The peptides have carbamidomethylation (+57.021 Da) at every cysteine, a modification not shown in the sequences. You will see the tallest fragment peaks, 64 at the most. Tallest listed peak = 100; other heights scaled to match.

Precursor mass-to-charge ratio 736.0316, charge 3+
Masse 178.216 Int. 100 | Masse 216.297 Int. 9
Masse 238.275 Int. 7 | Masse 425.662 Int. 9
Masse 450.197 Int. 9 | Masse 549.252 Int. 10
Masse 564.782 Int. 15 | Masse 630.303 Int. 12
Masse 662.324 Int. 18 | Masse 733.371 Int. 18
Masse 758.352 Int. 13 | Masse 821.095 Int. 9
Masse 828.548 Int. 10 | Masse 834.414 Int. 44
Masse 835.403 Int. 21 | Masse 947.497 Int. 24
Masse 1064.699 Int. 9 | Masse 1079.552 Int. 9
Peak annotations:
y4 549.252
y5 +L 662.324
y6 +A 733.371
y7 +T 834.414
y8 +L 947.497
b4 630.303
b5 +Q 758.352
b8²⁺ +LEQ 564.782
Likeliest peptide: QK[GG]MQQLEQMLTALDQMR (0.99)
PTMs: a diglycine remnant of ubiquitin on K2
Formula: C90H156N28O30S3
Theoretical neutral mass: 2205.0704 Da
Precursor error: +1.2 ppm
Observed mass: 2205.073 Da
Stretches of unproven order: Q1-Q4, L6-Q8, D14-R17

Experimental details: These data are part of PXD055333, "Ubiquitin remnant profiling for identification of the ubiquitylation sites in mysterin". This sample is of Homo sapiens origin. The sample: strain: HEK293T; material: cells; genotype: mysterin wild type overexpression; extract: K-ε-GG ubiquitin remnant peptide enrichment. Protein cleavage by trypsin. Fragmentation by HCD; spectra measured on Orbitrap Fusion Lumos.